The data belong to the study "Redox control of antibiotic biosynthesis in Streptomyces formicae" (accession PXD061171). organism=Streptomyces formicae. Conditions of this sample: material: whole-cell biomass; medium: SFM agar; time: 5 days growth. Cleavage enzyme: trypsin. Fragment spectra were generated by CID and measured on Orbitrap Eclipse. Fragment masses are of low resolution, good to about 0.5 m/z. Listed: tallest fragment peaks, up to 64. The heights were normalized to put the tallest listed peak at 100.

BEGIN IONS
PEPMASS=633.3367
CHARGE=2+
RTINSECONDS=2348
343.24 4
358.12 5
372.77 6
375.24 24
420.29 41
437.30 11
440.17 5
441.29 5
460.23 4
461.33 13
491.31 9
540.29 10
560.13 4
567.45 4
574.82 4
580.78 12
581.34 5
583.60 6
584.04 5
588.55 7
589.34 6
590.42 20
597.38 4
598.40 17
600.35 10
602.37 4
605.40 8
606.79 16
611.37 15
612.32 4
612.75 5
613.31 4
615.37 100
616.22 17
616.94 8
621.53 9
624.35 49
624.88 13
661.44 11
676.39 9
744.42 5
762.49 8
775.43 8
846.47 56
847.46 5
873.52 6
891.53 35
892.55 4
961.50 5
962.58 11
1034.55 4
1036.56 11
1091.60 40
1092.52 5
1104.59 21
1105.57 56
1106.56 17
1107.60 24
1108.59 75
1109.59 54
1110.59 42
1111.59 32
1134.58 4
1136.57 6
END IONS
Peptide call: (tmtpro)-DAVATEAER
Est. probability: 99%
Could also be: none in contention
Modified residues: a TMTpro tag on the N-terminus
Calculated mass: 1264.6584 Da
Share of listed intensity explained: 34%
Protein match: Winged helix DNA-binding domain-containing protein (KY5_0531, A0A291Q1F3)
Location: 363-371
Precursor neutral mass: 1264.659 Da
Identified fragments:
358.12	y3-NH3
375.24	y3
420.29	b1
491.31	b2
590.42	b3
605.40	y5
624.35	parent-H2O^2+
661.44	b4
676.39	y6
744.42	b5-H2O
762.49	b5
775.43	y7
846.47	y8
847.46	y8 M+1
873.52	b6-H2O
891.53	b6
892.55	b6 M+1
962.58	b7
1091.60	b8
1092.52	b8 M+1